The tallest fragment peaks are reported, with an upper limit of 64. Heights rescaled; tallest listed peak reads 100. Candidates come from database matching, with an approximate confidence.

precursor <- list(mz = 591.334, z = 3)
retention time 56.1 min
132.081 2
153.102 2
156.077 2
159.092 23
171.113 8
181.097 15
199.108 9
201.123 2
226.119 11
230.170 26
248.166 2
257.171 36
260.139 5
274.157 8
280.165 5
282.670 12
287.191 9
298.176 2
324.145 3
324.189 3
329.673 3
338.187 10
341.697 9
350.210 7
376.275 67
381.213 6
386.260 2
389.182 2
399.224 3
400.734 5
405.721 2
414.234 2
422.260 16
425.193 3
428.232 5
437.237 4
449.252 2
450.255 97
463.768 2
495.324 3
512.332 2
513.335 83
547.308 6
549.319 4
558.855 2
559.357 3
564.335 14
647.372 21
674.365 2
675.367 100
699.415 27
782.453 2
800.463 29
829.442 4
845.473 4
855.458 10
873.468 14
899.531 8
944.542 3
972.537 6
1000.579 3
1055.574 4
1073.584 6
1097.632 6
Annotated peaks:
m/z 159.092: W immonium
m/z 171.113: int(PT-CO)
m/z 181.097: int(PT-H2O)
m/z 199.108: int(PT)
m/z 201.123: int(TV)
m/z 226.119: int(PQ)
m/z 230.170: cleaved tag
m/z 257.171: y(2)^2
m/z 280.165: int(PTV-H2O)
m/z 287.191: b(1)
m/z 298.176: int(PTV)
m/z 324.145: int(WH)
m/z 341.697: y(3)-NH3^2
m/z 350.210: y(3)^2
m/z 376.275: y(1)
m/z 389.182: int(YPQ)
m/z 399.224: int(PTVT)
m/z 400.734: y(4)^2
m/z 422.260: a(2)
m/z 425.193: int(TWH)
m/z 450.255: b(2)
m/z 495.324: y(2)-H2O
m/z 513.335: y(2)
m/z 547.308: b(3)
m/z 549.319: y(7)^2
m/z 647.372: a(4)
m/z 675.367: b(4)
m/z 699.415: y(3)
m/z 782.453: y(4)-H2O
m/z 800.463: y(4)
m/z 845.473: a(6)
m/z 855.458: b(6)-H2O
m/z 873.468: b(6)
m/z 899.531: y(5)
m/z 944.542: a(7)
m/z 972.537: b(7)
m/z 1000.579: y(6)
m/z 1055.574: b(8)-H2O
m/z 1073.584: b(8)
m/z 1097.632: y(7)
Best candidate: [TMT6plex]-GYPQPTVTWHK[TMT6plex] - 99%
Mods: a TMT 6/10/11-plex tag on the N-terminus and a TMT 6/10/11-plex tag on K11 | Molecular formula: C78[13C]8H128N18[15N]2O20 | Monoisotopic mass: 1770.9823 Da | Intensity explained: 87% | Cleavages seen: 10 of 10 | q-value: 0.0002 | Protein match: Titin (sls, Q9I7U4) | Protein positions: 17590-17600 | Taxon: Drosophila melanogaster | Neutral mass: 1770.980 Da | Order not fixed by the main ion series: none

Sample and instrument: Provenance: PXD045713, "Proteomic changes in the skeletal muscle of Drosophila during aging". Derived from Drosophila melanogaster. Recorded for this sample: run type: fraction series; strain: w1118; material: thorax (skeletal muscle), male; mixed conditions: age 1 week and 8 weeks; fraction: 2. Digested with trypsin. The instrument was Orbitrap Fusion, and the fragmentation method was HCD.